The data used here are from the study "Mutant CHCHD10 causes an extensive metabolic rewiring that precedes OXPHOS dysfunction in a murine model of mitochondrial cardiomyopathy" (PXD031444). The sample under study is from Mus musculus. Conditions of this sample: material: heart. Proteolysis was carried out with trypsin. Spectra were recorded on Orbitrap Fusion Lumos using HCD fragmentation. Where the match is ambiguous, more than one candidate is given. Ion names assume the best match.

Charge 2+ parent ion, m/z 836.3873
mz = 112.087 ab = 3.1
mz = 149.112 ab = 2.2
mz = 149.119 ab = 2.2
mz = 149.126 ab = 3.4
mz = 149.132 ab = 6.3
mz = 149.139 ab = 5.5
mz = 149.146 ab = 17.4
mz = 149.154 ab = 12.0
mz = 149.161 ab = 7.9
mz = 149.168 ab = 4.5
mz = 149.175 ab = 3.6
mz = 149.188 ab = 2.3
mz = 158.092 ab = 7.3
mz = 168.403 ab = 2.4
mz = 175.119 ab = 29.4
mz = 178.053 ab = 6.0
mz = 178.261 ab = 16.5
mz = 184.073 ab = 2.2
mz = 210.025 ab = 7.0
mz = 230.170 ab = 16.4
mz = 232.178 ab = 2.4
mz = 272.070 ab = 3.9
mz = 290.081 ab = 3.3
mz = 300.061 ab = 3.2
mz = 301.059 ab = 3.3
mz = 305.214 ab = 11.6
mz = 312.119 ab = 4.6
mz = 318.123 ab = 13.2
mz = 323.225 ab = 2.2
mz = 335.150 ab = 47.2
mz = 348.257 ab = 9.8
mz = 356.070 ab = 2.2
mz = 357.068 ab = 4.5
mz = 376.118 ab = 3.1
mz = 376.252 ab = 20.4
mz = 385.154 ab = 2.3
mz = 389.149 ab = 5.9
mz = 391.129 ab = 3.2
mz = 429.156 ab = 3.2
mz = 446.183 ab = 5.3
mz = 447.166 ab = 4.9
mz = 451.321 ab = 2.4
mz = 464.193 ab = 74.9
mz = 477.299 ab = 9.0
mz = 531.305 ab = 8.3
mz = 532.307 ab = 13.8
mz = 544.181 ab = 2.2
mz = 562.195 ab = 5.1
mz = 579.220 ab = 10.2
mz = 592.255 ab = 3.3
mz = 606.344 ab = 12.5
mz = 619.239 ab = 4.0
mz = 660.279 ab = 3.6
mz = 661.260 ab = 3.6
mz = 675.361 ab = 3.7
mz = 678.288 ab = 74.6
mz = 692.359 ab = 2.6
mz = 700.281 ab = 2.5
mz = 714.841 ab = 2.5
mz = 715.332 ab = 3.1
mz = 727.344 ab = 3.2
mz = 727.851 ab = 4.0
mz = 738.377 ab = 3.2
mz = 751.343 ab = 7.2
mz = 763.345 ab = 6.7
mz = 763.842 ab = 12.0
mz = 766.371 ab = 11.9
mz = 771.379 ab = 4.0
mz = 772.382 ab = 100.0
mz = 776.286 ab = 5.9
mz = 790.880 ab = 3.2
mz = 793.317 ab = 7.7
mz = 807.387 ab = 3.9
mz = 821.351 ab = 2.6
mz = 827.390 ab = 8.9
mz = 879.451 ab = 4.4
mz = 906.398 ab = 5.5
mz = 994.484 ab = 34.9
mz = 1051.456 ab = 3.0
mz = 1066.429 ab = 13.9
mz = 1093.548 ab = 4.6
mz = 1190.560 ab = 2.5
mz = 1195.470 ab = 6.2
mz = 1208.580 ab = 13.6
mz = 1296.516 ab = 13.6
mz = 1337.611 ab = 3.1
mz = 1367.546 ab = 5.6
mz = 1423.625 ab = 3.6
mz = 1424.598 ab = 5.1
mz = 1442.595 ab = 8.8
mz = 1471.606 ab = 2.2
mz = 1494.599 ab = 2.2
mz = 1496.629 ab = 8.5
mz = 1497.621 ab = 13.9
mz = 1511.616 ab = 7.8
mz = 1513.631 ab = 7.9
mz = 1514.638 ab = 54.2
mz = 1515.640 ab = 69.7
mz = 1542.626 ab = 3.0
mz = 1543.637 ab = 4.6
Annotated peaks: immonium R-17 at 112.087 | y1-17 at 158.092 | y1 at 175.119 | int EC[Carbamidomethyl]-18 at 272.070 | int EC[Carbamidomethyl] at 290.081 | tag ion at 305.214 | y2-17 at 318.123 | y2 at 335.150 | a1 at 348.257 | b1 at 376.252 | int C[Carbamidomethyl]LD at 389.149 | int TEC[Carbamidomethyl] at 391.129 | y3-18 at 446.183 | y3-17 at 447.166 | y3 at 464.193 | b2 at 477.299 | y4-17 at 562.195 | y4 at 579.220 | b3 at 606.344 | y5-18 at 660.279 | y5-17 at 661.260 | y5 at 678.288 | a4 at 738.377 | b4 at 766.371 | y6-17 at 776.286 | y6 at 793.317 | b5 at 879.451 | y7 at 906.398 | b6 at 994.484 | y8 at 1066.429 | b7 at 1093.548 | b8-18 at 1190.560 | y9 at 1195.470 | b8 at 1208.580 | y10 at 1296.516 | b9 at 1337.611
Proposed peptide: [TMTpro]-ATEC[Carbamidomethyl]LDVDEC[Carbamidomethyl]R, 99%
Modified residues: a TMTpro tag on the N-terminus, carbamidomethylation on C4 and carbamidomethylation on C10 | Calculated monoisotopic mass: 1670.7565 Da | Precursor mass error: +2.1 ppm | Explained intensity: 47% | Bonds covered: 10 of 10 | Protein match: Latent-transforming growth factor beta-binding protein 4 (Ltbp4, Q8K4G1) | Protein positions: 667-677 | Residues the ladder does not order: none